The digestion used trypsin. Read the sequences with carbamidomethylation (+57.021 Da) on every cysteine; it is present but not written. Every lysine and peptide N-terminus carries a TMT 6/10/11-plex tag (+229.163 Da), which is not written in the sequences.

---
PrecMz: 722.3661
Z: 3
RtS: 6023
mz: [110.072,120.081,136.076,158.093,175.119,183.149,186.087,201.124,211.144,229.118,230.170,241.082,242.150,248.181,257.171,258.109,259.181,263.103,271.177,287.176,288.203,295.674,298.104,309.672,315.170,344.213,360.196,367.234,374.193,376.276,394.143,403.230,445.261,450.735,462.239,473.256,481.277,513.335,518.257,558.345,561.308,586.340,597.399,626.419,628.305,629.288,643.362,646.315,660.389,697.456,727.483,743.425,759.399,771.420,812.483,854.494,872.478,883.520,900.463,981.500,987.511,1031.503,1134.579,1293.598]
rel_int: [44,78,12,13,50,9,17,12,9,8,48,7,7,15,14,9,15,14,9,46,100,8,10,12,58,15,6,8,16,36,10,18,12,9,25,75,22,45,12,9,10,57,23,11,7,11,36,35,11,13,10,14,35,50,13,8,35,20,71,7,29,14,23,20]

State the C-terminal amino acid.
Arginine, written R.

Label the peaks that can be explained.
imm(F) (120.08), y1-NH3 (158.09), y1 (175.12), int GQ (186.09), int DL-CO (201.12), int DL (229.12), cleaved tag (230.17), int IQ (242.15), int QE (258.11), int FD (263.10), y2-NH3 (271.18), y2 (288.20), b1 (344.21), int MFD (394.14), y3 (403.23), a2 (445.26), b2 (473.26), y4 (518.26), a3 (558.35), b3 (586.34), y5-H2O (628.31), y5-NH3 (629.29), b4 (643.36), y5 (646.32), a5 (743.43), y6 (759.40), b5 (771.42), y7 (872.48), b6 (900.46), y8 (987.51), b7 (1031.50), y9 (1134.58), b9 (1293.60)

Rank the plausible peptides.
1. NEIGQEMFDLIQDDLR (prob. 99%)

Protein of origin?
Coenzyme F420 hydrogenase (Synpcc7942_1359, Q31NI0), residues 290 to 305.